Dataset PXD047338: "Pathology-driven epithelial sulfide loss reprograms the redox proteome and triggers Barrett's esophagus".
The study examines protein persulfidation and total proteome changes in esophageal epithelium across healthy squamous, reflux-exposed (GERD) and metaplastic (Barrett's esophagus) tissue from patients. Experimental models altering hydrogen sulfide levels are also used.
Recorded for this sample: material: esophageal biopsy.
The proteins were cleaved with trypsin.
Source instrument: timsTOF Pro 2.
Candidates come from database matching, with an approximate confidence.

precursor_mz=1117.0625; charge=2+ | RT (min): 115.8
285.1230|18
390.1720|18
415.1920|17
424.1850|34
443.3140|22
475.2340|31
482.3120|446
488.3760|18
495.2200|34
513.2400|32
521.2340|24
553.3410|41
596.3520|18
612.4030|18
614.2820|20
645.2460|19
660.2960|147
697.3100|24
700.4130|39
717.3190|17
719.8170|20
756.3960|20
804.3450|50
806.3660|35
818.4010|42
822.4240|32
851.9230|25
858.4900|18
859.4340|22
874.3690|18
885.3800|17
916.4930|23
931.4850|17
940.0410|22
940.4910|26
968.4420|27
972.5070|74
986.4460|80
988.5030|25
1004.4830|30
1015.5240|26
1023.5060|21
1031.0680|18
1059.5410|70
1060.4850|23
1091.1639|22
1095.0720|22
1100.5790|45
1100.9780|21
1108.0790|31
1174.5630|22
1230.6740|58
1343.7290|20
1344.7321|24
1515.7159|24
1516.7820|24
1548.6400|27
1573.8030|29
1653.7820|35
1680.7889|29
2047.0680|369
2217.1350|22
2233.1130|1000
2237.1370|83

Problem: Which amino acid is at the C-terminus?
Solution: Arginine (R).

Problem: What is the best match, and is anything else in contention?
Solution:
  DAPASAFGSSLLGSGGSAFAPPLR (confident)

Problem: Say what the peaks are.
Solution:
* 424.1850 = b5-H2O+
* 482.3120 = y4+
* 495.2200 = b6-H2O+
* 513.2400 = b6+
* 553.3410 = y5+
* 660.2960 = b7+
* 700.4130 = y6+
* 717.3190 = b8+
* 804.3450 = b9+
* 858.4900 = y8+
* 931.4850 = y20-NH3++
* 972.5070 = y10+
* 986.4460 = b11-H2O+
* 1004.4830 = b11+
* 1015.5240 = y22-NH3++
* 1059.5410 = y11+
* 1108.0790 = parent-H2O++
* 1174.5630 = b13+
* 1515.7159 = b18-H2O+
* 1516.7820 = y16+
* 1573.8030 = y17+
* 1680.7889 = b19+
* 2047.0680 = y22+
* 2233.1130 = parent+

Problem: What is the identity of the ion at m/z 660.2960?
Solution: The peak at m/z 660.2960 is the ion b7+, which here means the first 7 residues (DAPASAF), charge 1+.

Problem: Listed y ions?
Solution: y4, y5, y6, y8, y10, y11, y16, y17 and y22.